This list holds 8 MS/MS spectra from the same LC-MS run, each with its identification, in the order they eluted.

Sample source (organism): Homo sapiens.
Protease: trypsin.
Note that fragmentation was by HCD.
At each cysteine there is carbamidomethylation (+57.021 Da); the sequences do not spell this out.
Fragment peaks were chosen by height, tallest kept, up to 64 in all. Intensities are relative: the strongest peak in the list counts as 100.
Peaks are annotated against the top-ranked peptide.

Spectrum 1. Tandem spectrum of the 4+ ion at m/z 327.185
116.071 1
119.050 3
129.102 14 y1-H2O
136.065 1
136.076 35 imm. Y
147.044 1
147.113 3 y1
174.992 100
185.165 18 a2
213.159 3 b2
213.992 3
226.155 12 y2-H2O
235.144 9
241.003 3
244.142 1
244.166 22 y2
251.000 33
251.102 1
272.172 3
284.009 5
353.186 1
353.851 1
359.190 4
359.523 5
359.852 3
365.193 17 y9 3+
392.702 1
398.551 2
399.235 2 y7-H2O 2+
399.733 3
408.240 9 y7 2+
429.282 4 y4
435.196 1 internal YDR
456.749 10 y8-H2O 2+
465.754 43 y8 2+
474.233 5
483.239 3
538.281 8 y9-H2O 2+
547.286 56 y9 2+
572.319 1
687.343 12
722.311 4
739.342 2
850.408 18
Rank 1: LVYDRETGKPK
ID confidence: firm, 99%
Chemical formula: C58H96N16O18
Monoisotopic mass: 1304.7089 Da
Order not shown by the fragments: L1-V2, R5-T7, G8-K9

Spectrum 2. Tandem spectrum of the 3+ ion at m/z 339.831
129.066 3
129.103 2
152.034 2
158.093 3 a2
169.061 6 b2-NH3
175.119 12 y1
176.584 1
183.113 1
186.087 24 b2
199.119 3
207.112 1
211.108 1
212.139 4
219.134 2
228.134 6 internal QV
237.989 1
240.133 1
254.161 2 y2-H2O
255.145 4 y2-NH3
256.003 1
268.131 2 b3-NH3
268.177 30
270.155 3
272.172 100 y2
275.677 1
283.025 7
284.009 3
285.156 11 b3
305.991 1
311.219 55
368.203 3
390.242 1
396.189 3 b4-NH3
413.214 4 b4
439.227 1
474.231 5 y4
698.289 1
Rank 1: GQVQMSDPR
ID confidence: firm, 99%
Chemical formula: C40H68N14O15S
Monoisotopic mass: 1016.4709 Da
Order not shown by the fragments: G1-Q2, S6-D7

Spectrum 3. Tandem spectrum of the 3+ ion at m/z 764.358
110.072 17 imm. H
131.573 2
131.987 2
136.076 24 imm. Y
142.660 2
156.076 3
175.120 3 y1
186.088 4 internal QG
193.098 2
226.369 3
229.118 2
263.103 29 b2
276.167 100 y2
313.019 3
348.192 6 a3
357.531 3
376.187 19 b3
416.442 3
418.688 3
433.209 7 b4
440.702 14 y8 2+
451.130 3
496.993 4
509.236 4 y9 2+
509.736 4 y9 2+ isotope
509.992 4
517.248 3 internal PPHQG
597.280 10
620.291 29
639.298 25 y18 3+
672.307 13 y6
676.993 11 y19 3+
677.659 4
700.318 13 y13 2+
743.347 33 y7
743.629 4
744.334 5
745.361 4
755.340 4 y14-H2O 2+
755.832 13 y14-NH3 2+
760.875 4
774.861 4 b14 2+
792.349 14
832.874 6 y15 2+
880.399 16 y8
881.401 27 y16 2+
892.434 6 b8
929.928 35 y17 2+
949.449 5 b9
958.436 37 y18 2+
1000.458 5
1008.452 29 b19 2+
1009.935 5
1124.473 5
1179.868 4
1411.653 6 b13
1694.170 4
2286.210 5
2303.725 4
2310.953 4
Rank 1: [Acetyl]-GYLGPPHQGPPMHHASGHDTR
ID confidence: firm, 99%
Chemical formula: C99H143N33O29S
Monoisotopic mass: 2290.0450 Da
Order not shown by the fragments: G1-Y2, H7-Q8, P10-M12, S16-D19

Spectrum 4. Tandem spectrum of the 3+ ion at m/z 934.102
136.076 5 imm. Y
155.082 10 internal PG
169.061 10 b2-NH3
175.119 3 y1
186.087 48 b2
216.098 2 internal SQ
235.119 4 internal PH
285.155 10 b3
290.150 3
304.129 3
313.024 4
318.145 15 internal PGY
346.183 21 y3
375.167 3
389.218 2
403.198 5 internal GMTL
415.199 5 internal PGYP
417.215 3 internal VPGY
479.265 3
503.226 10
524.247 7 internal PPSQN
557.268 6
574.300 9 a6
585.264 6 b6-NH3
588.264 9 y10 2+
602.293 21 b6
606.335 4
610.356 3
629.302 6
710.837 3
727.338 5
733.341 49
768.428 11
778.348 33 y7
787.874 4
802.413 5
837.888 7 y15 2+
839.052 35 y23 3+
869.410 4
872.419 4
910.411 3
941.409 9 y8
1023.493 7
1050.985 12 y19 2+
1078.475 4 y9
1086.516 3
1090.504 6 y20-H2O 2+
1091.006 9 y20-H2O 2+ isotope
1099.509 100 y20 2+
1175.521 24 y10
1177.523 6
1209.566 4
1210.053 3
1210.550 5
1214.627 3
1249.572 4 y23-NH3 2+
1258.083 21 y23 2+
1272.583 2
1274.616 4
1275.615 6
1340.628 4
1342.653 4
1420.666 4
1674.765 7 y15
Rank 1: GQVPGYPPSQNPGMTLPHYPYGDGNR at M+1
ID confidence: good, 90%
Chemical formula: C124H179N35O38S
Monoisotopic mass: 2798.2871 Da
Order not shown by the fragments: G1-Q2, P4-Y6, P8-N11, P12-L16, P20-D23, G24-N25

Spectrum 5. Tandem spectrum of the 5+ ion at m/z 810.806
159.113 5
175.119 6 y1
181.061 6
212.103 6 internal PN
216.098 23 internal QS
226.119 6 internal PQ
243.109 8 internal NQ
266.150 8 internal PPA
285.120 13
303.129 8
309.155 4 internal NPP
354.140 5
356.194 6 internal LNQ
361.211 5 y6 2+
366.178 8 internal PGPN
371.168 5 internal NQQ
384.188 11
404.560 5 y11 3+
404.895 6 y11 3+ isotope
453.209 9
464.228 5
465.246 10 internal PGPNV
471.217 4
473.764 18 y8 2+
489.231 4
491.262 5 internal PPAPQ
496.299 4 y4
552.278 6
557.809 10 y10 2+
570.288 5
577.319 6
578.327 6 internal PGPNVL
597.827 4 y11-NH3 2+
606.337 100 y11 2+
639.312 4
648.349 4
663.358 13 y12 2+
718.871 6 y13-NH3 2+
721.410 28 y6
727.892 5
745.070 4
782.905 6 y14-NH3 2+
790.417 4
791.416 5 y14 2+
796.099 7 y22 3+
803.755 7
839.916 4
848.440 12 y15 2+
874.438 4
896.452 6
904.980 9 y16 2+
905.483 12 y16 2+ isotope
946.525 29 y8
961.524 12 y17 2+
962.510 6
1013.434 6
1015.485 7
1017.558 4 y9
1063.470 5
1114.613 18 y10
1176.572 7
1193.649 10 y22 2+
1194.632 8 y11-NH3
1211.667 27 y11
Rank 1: [Carbamyl]-SQSVSVSGPGPGPGPGLCPGPNVLLNQQNPPAPQPQHLAR
ID confidence: good, 90%
Chemical formula: C174H277N55O55S
Monoisotopic mass: 4049.0290 Da
Order not shown by the fragments: S1-C18, P19-V23, P33-Q34, P35-Q36, H37-A39

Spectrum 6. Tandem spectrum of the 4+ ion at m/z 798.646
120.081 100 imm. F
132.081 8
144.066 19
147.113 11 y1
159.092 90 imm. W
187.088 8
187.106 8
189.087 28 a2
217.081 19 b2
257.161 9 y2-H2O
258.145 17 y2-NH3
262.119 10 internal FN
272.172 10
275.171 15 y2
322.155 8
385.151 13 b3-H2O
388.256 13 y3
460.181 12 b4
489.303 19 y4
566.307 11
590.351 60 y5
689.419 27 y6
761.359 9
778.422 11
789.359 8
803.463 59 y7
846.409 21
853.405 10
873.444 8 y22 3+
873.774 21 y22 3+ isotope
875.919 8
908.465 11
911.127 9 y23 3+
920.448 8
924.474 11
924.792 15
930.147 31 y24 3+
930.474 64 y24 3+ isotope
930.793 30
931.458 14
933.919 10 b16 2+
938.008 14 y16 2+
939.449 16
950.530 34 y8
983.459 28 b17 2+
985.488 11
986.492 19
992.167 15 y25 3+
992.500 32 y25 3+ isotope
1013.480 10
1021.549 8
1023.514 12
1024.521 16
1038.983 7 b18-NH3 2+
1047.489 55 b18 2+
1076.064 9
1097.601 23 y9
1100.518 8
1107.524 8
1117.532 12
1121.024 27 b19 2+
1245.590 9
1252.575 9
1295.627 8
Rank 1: DTWGLSDEHFQPRPEAVQFFNVTTLQK at M+1
ID confidence: good, 90%
Chemical formula: C145H212N38O44
Monoisotopic mass: 3189.5520 Da
Order not shown by the fragments: D1-T2, S6-Q11, P12-A16

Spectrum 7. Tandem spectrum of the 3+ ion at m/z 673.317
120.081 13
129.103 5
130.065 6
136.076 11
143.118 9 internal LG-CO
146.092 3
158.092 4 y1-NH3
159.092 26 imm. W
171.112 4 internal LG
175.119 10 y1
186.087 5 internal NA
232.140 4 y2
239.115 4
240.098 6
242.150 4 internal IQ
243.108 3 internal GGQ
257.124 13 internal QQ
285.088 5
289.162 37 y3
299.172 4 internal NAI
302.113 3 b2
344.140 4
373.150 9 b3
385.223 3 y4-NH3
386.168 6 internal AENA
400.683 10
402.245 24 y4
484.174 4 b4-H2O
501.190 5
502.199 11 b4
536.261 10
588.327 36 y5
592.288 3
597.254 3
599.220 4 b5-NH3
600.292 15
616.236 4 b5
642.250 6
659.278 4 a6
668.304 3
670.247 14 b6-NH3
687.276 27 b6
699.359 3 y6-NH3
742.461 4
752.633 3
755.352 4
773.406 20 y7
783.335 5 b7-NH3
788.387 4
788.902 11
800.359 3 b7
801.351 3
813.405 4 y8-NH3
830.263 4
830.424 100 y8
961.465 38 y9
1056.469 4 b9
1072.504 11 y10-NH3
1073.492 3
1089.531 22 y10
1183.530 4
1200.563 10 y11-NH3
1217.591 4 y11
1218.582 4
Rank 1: WDAENAIQQMGGQWLGGR at M+1
ID confidence: good, 90%
Chemical formula: C87H129N27O27S
Monoisotopic mass: 2015.9272 Da
Order not shown by the fragments: W1-D2, G12-Q13

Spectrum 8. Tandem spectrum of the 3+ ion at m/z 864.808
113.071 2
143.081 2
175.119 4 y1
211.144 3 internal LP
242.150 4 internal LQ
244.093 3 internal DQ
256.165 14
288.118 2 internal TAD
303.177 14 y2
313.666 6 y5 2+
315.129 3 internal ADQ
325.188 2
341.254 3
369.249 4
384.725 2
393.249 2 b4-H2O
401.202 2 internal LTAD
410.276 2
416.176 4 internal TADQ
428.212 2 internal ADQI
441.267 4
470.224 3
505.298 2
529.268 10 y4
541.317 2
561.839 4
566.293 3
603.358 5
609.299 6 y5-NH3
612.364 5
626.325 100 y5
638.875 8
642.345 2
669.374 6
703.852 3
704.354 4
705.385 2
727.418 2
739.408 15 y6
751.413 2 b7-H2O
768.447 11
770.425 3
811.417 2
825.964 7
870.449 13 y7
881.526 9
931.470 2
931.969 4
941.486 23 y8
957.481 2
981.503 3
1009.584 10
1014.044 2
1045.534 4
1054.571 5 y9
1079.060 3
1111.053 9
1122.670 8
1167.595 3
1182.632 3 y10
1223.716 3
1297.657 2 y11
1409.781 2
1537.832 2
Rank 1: [Acetyl]-AALIMQVLQLTADQIAMLPPEQR
ID confidence: good, 90%
Chemical formula: C114H194N30O34S2
Monoisotopic mass: 2591.3815 Da
Order not shown by the fragments: A1-A12, P20-E21